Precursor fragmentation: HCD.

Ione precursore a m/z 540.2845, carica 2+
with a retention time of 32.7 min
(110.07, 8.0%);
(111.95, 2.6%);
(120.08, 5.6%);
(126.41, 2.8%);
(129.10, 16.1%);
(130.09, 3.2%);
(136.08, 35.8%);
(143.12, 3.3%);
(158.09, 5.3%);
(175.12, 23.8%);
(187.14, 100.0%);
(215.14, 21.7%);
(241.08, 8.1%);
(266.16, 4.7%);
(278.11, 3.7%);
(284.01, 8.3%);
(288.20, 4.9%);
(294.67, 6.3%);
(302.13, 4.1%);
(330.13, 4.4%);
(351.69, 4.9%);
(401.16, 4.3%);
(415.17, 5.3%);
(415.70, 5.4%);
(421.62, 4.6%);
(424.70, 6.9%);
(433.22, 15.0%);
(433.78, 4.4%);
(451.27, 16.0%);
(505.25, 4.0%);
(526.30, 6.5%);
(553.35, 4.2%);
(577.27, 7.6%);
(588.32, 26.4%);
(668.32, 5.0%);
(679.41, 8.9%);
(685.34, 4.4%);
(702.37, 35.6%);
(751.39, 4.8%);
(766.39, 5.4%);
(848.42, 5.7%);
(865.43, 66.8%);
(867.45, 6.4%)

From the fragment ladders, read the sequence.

The neutral mass is 1078.554 Da for the 2+ precursor at m/z 540.2845.

y series read C-terminus first; origin at water plus a proton (19.018):
y1 175.12: +156.10 = R
y2 288.20: +113.08 = L/I
y3 451.27: +163.07 = Y
y4 588.32: +137.05 = H
y5 702.37: +114.05 = N
y6 865.43: +163.06 = Y
The whole peptide (MH+) lies 214.13 above the last y ion, matching perhaps L/I + T (order unknown)

What the steps support is [214.13]YNHYLR; they leave the rest open. Each L may be isoleucine.

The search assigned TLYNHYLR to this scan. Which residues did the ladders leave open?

Gap 214.13 -> TL (214.132)
Peptide mass: 1078.556 Da (calculated).

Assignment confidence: high, 99%
Fragment assignments:
m/z 110.07: immonium H
m/z 136.08: immonium Y
m/z 158.09: y(1)-NH3
m/z 175.12: y(1)
m/z 187.14: a(2)
m/z 215.14: b(2)
m/z 278.11: internal YN
m/z 288.20: y(2)
m/z 294.67: y(4)^2
m/z 351.69: y(5)^2
m/z 415.17: internal YNH
m/z 424.70: y(6)-NH3^2
m/z 433.22: y(6)^2
m/z 451.27: y(3)
m/z 588.32: y(4)
m/z 685.34: y(5)-NH3
m/z 702.37: y(5)
m/z 865.43: y(6)